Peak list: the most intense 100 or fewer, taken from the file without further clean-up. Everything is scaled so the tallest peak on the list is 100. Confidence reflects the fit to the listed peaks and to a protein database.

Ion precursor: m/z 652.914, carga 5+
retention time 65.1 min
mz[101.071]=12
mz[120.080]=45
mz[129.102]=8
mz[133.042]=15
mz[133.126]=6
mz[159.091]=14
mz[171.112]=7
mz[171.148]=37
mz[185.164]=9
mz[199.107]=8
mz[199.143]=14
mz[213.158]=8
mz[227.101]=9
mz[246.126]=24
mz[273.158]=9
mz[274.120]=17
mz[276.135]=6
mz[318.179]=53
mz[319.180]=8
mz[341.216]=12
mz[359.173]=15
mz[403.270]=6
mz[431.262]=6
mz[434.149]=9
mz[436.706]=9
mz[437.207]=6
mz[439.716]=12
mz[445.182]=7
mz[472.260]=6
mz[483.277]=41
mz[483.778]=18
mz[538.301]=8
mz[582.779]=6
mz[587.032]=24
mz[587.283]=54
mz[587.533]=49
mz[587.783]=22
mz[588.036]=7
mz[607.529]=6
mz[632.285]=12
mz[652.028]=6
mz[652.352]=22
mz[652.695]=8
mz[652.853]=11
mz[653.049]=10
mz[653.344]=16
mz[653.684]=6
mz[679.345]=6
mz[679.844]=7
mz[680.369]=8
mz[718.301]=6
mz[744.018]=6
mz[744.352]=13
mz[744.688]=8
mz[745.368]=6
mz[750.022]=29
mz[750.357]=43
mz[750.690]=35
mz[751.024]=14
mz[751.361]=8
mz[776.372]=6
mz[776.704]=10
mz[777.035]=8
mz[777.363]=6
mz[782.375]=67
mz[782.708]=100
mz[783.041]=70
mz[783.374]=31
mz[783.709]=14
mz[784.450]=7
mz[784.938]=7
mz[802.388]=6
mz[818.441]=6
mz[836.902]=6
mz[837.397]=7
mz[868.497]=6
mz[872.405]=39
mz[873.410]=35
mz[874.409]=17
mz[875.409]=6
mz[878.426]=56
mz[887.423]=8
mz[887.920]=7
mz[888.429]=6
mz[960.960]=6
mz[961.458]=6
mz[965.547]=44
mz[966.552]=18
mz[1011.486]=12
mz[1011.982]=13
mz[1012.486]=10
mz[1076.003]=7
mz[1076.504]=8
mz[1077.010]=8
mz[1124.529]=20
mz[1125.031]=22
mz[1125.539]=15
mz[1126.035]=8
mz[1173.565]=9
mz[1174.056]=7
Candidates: {"VVC(+57.02)IC(+57.02)LGNPPETFTWEYRDKDKNYQK": "firm"}
Modifications: carbamidomethylation on C3 and carbamidomethylation on C5
Share of listed intensity explained: 51%
Protein match: Bleomycin hydrolase (BLMH, Q13867)
Protein positions: 219-244
Taxon: Homo sapiens
Precursor neutral mass: 3259.534 Da
Labelled peaks: Q immonium at 101.07, F immonium at 120.08, y1-H2O at 129.10, C(cam) immonium at 133.04, W immonium at 159.09, a2 at 171.15, b2 at 199.14, b3 at 359.17, internal C(+57.02)IC(+57.02) at 434.15, internal C(+57.02)LGN at 445.18, b4 at 472.26, b5 at 632.29, y10^2+ at 679.35, y10^2+ isotope at 679.84, y5 at 680.37, b6 at 745.37, y17^3+ at 750.02, y17^3+ isotope at 750.36, y17^3+ 2nd isotope at 750.69, y17^3+ 3rd isotope at 751.02, y18^3+ at 782.38, y18^3+ isotope at 782.71, y18^3+ 2nd isotope at 783.04, y18^3+ 3rd isotope at 783.37, b7 at 802.39, y12^2+ at 836.90, y12^2+ isotope at 837.40, y13-H2O^2+ at 878.43, y13^2+ at 887.42, y13^2+ isotope at 887.92, y13^2+ 2nd isotope at 888.43, y14^2+ at 960.96, y14^2+ isotope at 961.46, y15^2+ at 1011.49, y15^2+ isotope at 1011.98, y15^2+ 2nd isotope at 1012.49, y16^2+ at 1076.00, y16^2+ isotope at 1076.50, y16^2+ 2nd isotope at 1077.01, y17^2+ at 1124.53, y17^2+ isotope at 1125.03, y17^2+ 2nd isotope at 1125.54, y17^2+ 3rd isotope at 1126.04

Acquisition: The sample originates from Homo sapiens. Sample conditions: extract: whole proteome; method: triplex SILAC (light/medium/heavy), basic reversed-phase fractionation, Q Exactive; silac mix: light lenalidomide 1 uM, medium lenalidomide 10 uM, heavy DMSO; fraction: 22. Digestion of the proteins employed trypsin. Precursors were fragmented using HCD.